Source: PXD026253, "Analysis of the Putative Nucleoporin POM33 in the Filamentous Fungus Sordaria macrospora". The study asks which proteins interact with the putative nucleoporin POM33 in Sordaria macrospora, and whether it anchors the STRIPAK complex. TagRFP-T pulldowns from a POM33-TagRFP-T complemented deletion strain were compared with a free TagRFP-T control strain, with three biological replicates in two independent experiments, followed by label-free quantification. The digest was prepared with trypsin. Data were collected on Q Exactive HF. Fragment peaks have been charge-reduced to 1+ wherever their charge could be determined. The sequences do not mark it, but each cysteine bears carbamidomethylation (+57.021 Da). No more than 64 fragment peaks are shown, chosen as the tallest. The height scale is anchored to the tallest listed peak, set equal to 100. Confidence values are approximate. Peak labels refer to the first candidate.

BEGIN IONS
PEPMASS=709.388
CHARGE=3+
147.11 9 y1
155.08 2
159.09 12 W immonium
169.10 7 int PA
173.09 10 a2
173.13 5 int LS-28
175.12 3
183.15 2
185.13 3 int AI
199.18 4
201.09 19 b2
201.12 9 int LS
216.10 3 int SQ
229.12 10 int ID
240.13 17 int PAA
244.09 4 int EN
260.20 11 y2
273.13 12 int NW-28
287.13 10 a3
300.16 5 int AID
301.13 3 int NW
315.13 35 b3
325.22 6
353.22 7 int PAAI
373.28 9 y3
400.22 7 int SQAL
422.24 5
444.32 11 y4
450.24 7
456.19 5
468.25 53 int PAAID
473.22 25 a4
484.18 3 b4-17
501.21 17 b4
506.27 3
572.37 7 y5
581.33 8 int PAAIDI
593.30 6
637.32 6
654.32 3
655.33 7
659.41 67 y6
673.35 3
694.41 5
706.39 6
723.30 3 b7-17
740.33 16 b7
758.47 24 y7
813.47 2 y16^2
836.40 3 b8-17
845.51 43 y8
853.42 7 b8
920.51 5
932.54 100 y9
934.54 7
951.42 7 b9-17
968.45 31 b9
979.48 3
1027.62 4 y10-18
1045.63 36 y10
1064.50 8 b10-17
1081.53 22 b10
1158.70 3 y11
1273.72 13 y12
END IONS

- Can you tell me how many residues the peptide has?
  20 amino acid residues.

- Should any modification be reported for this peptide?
  No, none to report.

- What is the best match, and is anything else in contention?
  AENWPAAIDILSSVSQALLK
Certainty: 99%